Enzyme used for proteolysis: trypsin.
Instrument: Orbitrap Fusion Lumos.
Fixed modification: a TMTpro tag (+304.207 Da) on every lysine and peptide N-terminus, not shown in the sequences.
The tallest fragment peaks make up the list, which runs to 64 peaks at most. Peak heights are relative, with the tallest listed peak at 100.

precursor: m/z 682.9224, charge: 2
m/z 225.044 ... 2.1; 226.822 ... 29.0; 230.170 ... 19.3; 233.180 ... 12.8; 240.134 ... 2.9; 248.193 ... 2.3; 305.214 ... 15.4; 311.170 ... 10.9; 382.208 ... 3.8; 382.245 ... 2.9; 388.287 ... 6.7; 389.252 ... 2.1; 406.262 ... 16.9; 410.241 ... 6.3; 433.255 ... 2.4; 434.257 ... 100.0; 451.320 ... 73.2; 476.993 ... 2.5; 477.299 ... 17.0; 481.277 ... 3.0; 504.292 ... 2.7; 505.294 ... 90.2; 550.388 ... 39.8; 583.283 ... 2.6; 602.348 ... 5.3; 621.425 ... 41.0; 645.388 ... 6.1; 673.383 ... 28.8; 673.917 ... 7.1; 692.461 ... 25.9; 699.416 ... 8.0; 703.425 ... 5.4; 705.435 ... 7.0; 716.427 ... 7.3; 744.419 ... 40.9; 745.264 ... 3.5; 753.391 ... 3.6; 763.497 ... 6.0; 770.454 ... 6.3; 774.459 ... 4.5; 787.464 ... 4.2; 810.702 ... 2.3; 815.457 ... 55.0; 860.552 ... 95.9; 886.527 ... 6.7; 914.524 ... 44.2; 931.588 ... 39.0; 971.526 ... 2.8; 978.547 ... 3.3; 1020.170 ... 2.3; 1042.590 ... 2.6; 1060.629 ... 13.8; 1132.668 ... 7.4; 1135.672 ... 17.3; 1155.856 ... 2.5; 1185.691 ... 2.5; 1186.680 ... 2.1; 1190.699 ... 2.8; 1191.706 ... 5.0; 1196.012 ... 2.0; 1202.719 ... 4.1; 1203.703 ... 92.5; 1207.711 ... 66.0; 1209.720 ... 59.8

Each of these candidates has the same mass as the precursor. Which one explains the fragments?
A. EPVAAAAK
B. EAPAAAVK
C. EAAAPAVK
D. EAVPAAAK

Selected: B, EAPAAAVK. The b and y ion matches total 4 for A, 14 for B, 10 for C and 6 for D.

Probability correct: 99%
Fragment matches:
451.320 y1
550.388 y2
621.425 y3
692.461 y4
763.497 y5
860.552 y6
931.588 y7
434.257 b1
505.294 b2
602.348 b3
673.383 b4
744.419 b5
815.457 b6
914.524 b7
406.262 a1
477.299 a2
645.388 a4
716.427 a5
787.464 a6
886.527 a7
673.917 precursor-H2O++
240.134 int. APA
311.170 int. APAA
410.241 int. PAAAV
305.214 intact tag